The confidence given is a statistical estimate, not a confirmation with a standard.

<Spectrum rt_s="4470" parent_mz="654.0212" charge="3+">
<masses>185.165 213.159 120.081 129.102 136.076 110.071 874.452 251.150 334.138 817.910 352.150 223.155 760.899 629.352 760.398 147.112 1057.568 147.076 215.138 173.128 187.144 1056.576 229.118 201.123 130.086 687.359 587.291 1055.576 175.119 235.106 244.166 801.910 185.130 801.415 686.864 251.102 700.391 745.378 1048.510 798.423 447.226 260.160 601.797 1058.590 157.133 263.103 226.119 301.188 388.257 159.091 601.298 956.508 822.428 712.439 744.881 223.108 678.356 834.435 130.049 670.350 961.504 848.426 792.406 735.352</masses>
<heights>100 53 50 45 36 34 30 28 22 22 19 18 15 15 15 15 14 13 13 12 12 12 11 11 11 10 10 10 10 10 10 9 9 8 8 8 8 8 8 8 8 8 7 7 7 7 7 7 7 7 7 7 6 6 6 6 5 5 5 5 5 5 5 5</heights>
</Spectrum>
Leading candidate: IVIDFDSINSRPSQKLQ (0.99)
Mods: none
Formula: C86H142N24O28
Error: -0.4 ppm
Intensity explained: 42%
Cleavages seen: 10 of 16
From protein: Deoxycytidylate deaminase (DCTD, P32321)
Neutral mass: 1959.042 Da
Residues whose order the peaks leave open: I1-V2, S7-I8, N9-R11, P12-Q14
Ion assignments: 147.076 y1, 260.160 y2, 388.257 y3, 700.391 y6, 1057.568 y9, 629.352 y11++, 686.864 y12++, 760.398 y13++, 817.910 y14++, 874.452 y15++, 213.159 b2, 130.049 y1-NH3, 678.356 y12-NH3++, 670.350 b12-H2O++, 185.165 a2, 120.081 Imm-F, 687.359 y12++ iso1, 760.899 y13++ iso1

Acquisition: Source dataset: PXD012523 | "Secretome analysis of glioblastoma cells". The origin of the sample is Homo sapiens. The study asks which proteins glioblastoma cells secrete under hypoxia in a PERK-dependent way. Conditioned serum-free media from LN308 cells were collected after 72 h under hypoxia or normoxia, with or without the PERK inhibitor GSK2606414, and analysed by label-free shotgun proteomics. Experimental condition: strain: LN308 glioblastoma cell line; material: conditioned medium (secretome); medium: serum-free DMEM; extract: ethanol-precipitated proteins, tryptic digest. Proteolytic enzyme: trypsin. The fragmentation method was HCD, and the measurements were made on Q Exactive.